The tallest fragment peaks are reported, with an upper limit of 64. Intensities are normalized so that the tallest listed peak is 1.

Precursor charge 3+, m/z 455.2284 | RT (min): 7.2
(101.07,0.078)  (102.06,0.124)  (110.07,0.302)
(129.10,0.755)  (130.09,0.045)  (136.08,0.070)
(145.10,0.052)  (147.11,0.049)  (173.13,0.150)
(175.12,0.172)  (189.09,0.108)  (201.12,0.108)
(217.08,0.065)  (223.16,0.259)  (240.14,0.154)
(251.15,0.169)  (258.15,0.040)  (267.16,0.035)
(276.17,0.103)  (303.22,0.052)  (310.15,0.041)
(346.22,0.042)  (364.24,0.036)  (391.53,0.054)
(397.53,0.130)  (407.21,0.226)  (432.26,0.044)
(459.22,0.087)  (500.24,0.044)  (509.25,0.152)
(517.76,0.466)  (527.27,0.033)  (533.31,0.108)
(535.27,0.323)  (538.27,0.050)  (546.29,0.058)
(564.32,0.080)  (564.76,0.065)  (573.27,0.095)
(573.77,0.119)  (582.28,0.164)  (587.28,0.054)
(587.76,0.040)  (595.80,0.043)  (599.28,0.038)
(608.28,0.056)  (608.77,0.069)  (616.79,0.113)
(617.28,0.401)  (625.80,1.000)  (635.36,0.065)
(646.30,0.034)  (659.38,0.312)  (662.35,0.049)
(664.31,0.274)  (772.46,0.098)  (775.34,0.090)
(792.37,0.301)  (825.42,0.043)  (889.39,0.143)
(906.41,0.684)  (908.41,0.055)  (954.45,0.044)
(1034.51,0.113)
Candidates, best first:
  ISEKNQEQMTR (0.99)
Modifications: none | Calculated monoisotopic mass: 1362.6562 Da | Precursor error: +5.3 ppm | Matched intensity: 62% | Cleavages seen: 10 of 10 | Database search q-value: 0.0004 | Protein match: Uncharacterized protein involved in exopolysaccharide biosynthesis (SAMN02745219_03211, A0A1M6LQ02) | Precursor neutral mass: 1362.663 Da | Cleavage: one end was not made by the enzyme | Order not shown by the fragments: none
Peaks accounted for:
(101.07,0.078) [Imm-Q]  (102.06,0.124) [Imm-E]  (110.07,0.302) [unassigned]
(129.10,0.755) [unassigned]  (130.09,0.045) [unassigned]  (136.08,0.070) [unassigned]
(145.10,0.052) [unassigned]  (147.11,0.049) [unassigned]  (173.13,0.150) [a2]
(175.12,0.172) [y1]  (189.09,0.108) [int. SE-CO]  (201.12,0.108) [b2]
(217.08,0.065) [int. SE]  (223.16,0.259) [unassigned]  (240.14,0.154) [int. EK-H2O]
(251.15,0.169) [unassigned]  (258.15,0.040) [int. EK]  (267.16,0.035) [unassigned]
(276.17,0.103) [y2]  (303.22,0.052) [unassigned]  (310.15,0.041) [unassigned]
(346.22,0.042) [unassigned]  (364.24,0.036) [unassigned]  (391.53,0.054) [unassigned]
(397.53,0.130) [unassigned]  (407.21,0.226) [y3]  (432.26,0.044) [unassigned]
(459.22,0.087) [int. SEKN]  (500.24,0.044) [unassigned]  (509.25,0.152) [y8-NH3^2]
(517.76,0.466) [y8^2]  (527.27,0.033) [unassigned]  (533.31,0.108) [unassigned]
(535.27,0.323) [y4]  (538.27,0.050) [unassigned]  (546.29,0.058) [unassigned]
(564.32,0.080) [unassigned]  (564.76,0.065) [unassigned]  (573.27,0.095) [y9-H2O^2]
(573.77,0.119) [y9-H2O^2 iso1]  (582.28,0.164) [y9^2]  (587.28,0.054) [unassigned]
(587.76,0.040) [unassigned]  (595.80,0.043) [unassigned]  (599.28,0.038) [unassigned]
(608.28,0.056) [unassigned]  (608.77,0.069) [unassigned]  (616.79,0.113) [y10-H2O^2]
(617.28,0.401) [y10-NH3^2]  (625.80,1.000) [y10^2]  (635.36,0.065) [unassigned]
(646.30,0.034) [y5-H2O]  (659.38,0.312) [unassigned]  (662.35,0.049) [unassigned]
(664.31,0.274) [y5]  (772.46,0.098) [unassigned]  (775.34,0.090) [y6-NH3]
(792.37,0.301) [y6]  (825.42,0.043) [unassigned]  (889.39,0.143) [y7-NH3]
(906.41,0.684) [y7]  (908.41,0.055) [unassigned]  (954.45,0.044) [unassigned]
(1034.51,0.113) [y8]

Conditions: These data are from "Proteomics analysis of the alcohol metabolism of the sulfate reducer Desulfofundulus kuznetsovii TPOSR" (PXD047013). The sample material stems from Desulfofundulus sp. TPOSR. Recorded for this sample: strain: TPOSR (DSM 110707); genome: GCF_011393055.1; material: cells; time: mid-exponential phase. Digestion: trypsin. MS instrument: Orbitrap Exploris 480 | fragmentation: HCD.